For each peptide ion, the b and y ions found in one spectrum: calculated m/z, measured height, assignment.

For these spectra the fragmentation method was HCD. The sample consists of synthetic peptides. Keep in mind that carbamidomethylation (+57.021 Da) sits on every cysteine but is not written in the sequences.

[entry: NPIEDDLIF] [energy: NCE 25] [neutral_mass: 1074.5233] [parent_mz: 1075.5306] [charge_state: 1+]
Peak m/z  int  Annotation
212.10  5  b2
325.19  20  b3
454.23  20  b4
569.26  15  b5
684.28  57  b6
751.35  6  y6
797.37  100  b7
864.43  2  y7
910.45  56  b8
961.49  6  y8
END

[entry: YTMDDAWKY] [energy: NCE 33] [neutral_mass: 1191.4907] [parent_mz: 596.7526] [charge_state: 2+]
Peak m/z  int  Annotation
182.08  20  y1
265.12  58  b2
310.18  100  y2
496.26  36  y3
511.19  5  b4
515.22  2  y8^2+
567.29  22  y4
626.21  3  b5
682.32  24  y5
697.25  3  b6
797.35  43  y6
883.33  3  b7
928.39  89  y7
1011.42  7  b8
1029.43  52  y8
END

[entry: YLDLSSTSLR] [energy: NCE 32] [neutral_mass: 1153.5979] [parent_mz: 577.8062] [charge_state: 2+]
Peak m/z  int  Annotation
175.12  6  y1
277.15  27  b2
288.20  1  y2
375.24  3  y3
392.18  43  b3
476.28  5  y4
563.31  20  y5
650.35  54  y6
763.43  29  y7
878.46  100  y8
991.54  11  y9
END

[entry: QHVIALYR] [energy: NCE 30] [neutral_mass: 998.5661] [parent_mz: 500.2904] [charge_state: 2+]
Peak m/z  int  Annotation
175.12  16  y1
266.12  14  b2
338.18  9  y2
365.19  20  b3
436.26  23  y7^2+
451.27  30  y3
478.28  2  b4
522.30  70  y4
549.31  1  b5
635.39  100  y5
734.46  95  y6
871.51  2  y7
END

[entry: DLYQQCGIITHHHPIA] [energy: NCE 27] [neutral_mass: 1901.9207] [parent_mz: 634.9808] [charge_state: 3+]
Peak m/z  int  Annotation
203.14  6  y2
229.12  39  b2
300.19  29  y3
392.18  10  b3
437.25  8  y4
463.25  6  y8^2+
548.31  6  y10^2+
574.31  6  y5
628.32  27  y11^2+
692.35  44  y12^2+
711.37  6  y6
756.38  45  y13^2+
812.42  13  y7
837.91  100  y14^2+
925.50  6  y8
END